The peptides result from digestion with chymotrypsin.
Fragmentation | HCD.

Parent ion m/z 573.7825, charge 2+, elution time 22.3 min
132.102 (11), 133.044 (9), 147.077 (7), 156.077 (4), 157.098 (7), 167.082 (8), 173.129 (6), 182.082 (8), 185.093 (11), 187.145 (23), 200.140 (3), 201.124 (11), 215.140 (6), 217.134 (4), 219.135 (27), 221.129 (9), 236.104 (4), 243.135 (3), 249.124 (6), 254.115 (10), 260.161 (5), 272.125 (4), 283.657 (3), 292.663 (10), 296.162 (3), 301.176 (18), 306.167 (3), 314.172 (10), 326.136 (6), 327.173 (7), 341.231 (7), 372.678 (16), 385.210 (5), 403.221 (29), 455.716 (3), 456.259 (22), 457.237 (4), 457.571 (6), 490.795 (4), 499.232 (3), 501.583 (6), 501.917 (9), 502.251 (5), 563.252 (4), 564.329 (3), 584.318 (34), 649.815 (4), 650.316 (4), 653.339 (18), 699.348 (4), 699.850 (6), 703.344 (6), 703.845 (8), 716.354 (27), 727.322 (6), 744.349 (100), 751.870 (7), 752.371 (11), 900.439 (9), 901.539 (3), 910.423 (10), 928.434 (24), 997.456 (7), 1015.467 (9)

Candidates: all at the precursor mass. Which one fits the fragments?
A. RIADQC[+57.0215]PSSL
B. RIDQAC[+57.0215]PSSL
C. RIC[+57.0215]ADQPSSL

A

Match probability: 99%
Explained peaks:
y1: 132.102
y2: 219.135
y3: 306.167
y4: 403.221
y5: 563.252
b3: 341.231
b4: 456.259
b5: 584.318
b5(2+): 292.663
b6: 744.349
b6(2+): 372.678
b8: 928.434
b9: 1015.467
y2-H2O: 201.124
y4-H2O: 385.210
b5-H2O(2+): 283.657
b6-NH3: 727.322
b8-H2O: 910.423
b8-H2O(2+): 455.716
b9-H2O: 997.456
b9-H2O(2+): 499.232
a6: 716.354
a8: 900.439
int PS-CO: 157.098
int PS-H2O: 167.082
int PS: 185.093
int PSS-H2O: 254.115
int PSS: 272.125
immonium C(cam): 133.044